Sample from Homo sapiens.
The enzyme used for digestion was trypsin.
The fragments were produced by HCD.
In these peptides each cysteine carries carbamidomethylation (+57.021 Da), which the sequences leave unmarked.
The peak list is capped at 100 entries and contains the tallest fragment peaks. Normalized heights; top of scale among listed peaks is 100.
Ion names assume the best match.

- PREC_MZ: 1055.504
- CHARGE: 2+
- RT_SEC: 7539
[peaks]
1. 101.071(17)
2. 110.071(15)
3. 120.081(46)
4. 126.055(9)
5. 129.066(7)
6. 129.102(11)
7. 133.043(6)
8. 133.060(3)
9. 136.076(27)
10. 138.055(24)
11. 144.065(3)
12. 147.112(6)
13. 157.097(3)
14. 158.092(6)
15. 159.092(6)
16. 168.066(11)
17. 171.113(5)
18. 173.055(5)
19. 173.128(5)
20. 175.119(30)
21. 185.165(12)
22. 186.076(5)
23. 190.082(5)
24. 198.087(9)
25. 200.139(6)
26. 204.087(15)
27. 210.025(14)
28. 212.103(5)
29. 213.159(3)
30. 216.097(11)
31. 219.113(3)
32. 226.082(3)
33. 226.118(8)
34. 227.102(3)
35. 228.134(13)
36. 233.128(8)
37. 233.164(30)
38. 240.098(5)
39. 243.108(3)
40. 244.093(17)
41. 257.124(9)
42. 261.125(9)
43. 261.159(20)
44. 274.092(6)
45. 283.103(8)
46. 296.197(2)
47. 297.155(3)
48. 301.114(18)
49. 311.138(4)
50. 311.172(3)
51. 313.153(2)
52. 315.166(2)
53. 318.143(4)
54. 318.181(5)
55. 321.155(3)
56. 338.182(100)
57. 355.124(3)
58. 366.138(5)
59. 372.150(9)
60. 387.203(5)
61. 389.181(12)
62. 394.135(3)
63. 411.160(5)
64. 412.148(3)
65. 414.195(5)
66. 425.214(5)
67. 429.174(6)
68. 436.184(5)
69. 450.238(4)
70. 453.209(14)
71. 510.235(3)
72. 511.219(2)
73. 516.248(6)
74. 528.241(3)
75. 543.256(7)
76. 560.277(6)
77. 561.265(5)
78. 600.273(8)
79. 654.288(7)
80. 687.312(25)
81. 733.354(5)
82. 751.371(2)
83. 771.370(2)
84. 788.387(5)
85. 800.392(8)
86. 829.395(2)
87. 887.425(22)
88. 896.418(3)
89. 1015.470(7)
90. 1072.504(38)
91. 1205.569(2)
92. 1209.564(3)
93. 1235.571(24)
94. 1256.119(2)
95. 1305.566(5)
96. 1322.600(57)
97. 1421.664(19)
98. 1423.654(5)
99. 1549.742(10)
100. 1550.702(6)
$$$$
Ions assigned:
175.119	y1 +R
338.182	y2 +Y
453.209	y3 +D
600.273	y4 +F
687.312	y5 +S
800.392	y6 +L
887.425	y7 +S
1072.504	y9 +GQ
1235.571	y10 +Y
1322.600	y11 +S
1421.664	y12 +V
261.159	b2 +FL
318.181	b3 +G
561.265	b5 +N(deam)Q
788.387	b7 +QV
158.092	y1-17
321.155	y2-17
436.184	y3-17
528.241	y9-17^2+
1305.566	y11-17
543.256	b5-18
771.370	b7-17
233.164	a2
171.113	internal LG
173.055	internal GN(deam)
198.087	internal QS-18
200.139	internal QV-28
216.097	internal QS
228.134	internal QV
244.093	internal N(deam)Q
257.124	internal QQ
297.155	internal QVS-18
301.114	internal GN(deam)Q
315.166	internal QVS
372.150	internal N(deam)QQ
414.195	internal LGN(deam)Q
429.174	internal GN(deam)QQ
101.071	Imm-Q
120.081	Imm-F
136.076	Imm-Y
Rank 1: FLGN(deam)QQVSYGQSLSFDYR (0.35) or FLGNQ(deam)QVSYGQSLSFDYR (0.30) or FLGNQQVSYGQSLSFDYR selected as M+1 (0.15) or FLGNQQ(deam)VSYGQSLSFDYR (0.10)
Neutral mass: 2108.993 Da